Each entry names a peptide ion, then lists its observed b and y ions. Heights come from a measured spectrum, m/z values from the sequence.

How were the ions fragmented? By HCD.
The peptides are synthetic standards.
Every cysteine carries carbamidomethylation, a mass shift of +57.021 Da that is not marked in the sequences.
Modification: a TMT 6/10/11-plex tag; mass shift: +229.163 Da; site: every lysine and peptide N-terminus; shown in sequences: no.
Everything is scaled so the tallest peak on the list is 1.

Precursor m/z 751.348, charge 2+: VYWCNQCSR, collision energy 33
175.119 (0.360) <y1>
262.151 (0.100) <y2>
329.239 (1.000) <b1>
422.182 (0.090) <y3>
492.302 (0.580) <b2>
550.240 (0.070) <y4>
664.283 (0.130) <y5>
678.381 (0.320) <b3>
824.314 (0.320) <y6>
838.412 (0.270) <b4>
952.455 (0.140) <b5>
1010.393 (0.330) <y7>
1080.513 (0.120) <b6>
1173.456 (0.750) <y8>

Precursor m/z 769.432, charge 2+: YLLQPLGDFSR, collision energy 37
175.119 (0.320) <y1>
262.151 (0.060) <y2>
393.234 (0.780) <b1>
409.219 (1.000) <y3>
506.318 (0.740) <b2>
524.246 (0.050) <y4>
581.268 (0.070) <y5>
619.402 (0.660) <b3>
694.352 (0.040) <y6>
747.460 (0.860) <b4>
791.405 (0.590) <y7>
844.513 (0.020) <b5>
919.463 (0.180) <y8>
957.597 (0.060) <b6>
1014.619 (0.020) <b7>
1032.547 (0.280) <y9>
1129.646 (0.190) <b8>
1145.631 (0.290) <y10>
1276.714 (0.010) <b9>

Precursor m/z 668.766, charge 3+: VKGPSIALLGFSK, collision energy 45
329.239 (0.170) <b1>
343.752 (0.100) <b2++>
372.263 (0.190) <b3++>
376.276 (0.240) <y1>
420.789 (0.040) <b4++>
463.308 (0.370) <y2>
464.305 (1.000) <b5++>
520.847 (0.570) <b6++>
556.366 (0.600) <b7++>
610.376 (0.130) <y3>
612.908 (0.100) <b8++>
667.398 (0.440) <y4>
669.450 (0.010) <b9++>
686.497 (0.080) <b2>
743.518 (0.060) <b3>
771.495 (0.020) <b11++>
780.482 (0.180) <y5>
893.566 (0.060) <y6>
927.603 (0.090) <b5>
964.603 (0.050) <y7>
1040.687 (0.070) <b6>
1111.724 (0.070) <b7>
1224.808 (0.020) <b8>
1318.793 (0.010) <y11>

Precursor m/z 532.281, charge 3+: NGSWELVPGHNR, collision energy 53
175.119 (0.300) <y1>
213.614 (0.070) <y3++>
242.125 (0.030) <y4++>
289.162 (0.140) <y2>
290.651 (0.040) <y5++>
344.213 (0.290) <b1>
401.235 (0.350) <b2>
426.221 (0.080) <y3>
483.242 (0.250) <y4>
488.267 (1.000) <b3>
580.295 (0.460) <y5>
674.346 (0.370) <b4>
679.363 (0.020) <y6>
792.448 (0.010) <y7>
803.389 (0.310) <b5>

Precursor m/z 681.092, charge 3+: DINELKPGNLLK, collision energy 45
345.197 (1.000) <b1>
376.276 (0.740) <y1>
387.258 (0.020) <y5++>
458.281 (0.260) <b2>
489.360 (0.350) <y2>
572.324 (0.400) <b3>
586.358 (0.300) <b6++>
602.444 (0.140) <y3>
614.413 (0.050) <y7++>
663.395 (0.040) <b8++>
670.955 (0.020) <y8++>
701.367 (0.670) <b4>
720.417 (0.160) <b9++>
735.476 (0.020) <y9++>
773.508 (0.110) <y5>
776.959 (0.040) <b10++>
814.451 (0.300) <b5>
833.501 (0.040) <b11++>
870.561 (0.680) <y6>
1171.709 (0.020) <b6>
1227.819 (0.020) <y7>

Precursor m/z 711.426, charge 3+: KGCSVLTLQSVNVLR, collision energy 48
175.119 (1.000) <y1>
288.203 (0.210) <y2>
294.218 (0.120) <b1++>
322.728 (0.080) <b2++>
387.271 (0.120) <y3>
402.744 (0.540) <b3++>
446.260 (0.900) <b4++>
495.794 (0.720) <b5++>
501.314 (0.140) <y4>
552.336 (0.560) <b6++>
587.428 (0.170) <b1>
600.383 (0.120) <y5>
602.860 (0.400) <b7++>
621.382 (0.040) <y11++>
644.450 (0.040) <b2>
659.402 (0.060) <b8++>
687.415 (0.200) <y6>
723.431 (0.060) <b9++>
804.480 (0.110) <b3>
815.473 (0.140) <y7>
816.481 (0.050) <b11++>
873.503 (0.060) <b12++>
891.512 (0.110) <b4>
928.557 (0.100) <y8>
990.581 (0.090) <b5>
1029.605 (0.100) <y9>
1103.665 (0.040) <b6>
1142.689 (0.070) <y10>
1204.712 (0.030) <b7>

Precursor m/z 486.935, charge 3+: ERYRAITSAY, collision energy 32
182.081 (1.000) <y1>
253.118 (0.154) <y2>
258.161 (0.051) <b2++>
359.213 (0.077) <b1>
417.743 (0.077) <b4++>
453.261 (0.051) <b5++>
509.803 (0.051) <b6++>
550.796 (0.026) <y9++>
560.327 (0.103) <b7++>
603.843 (0.590) <b8++>
639.362 (0.410) <b9++>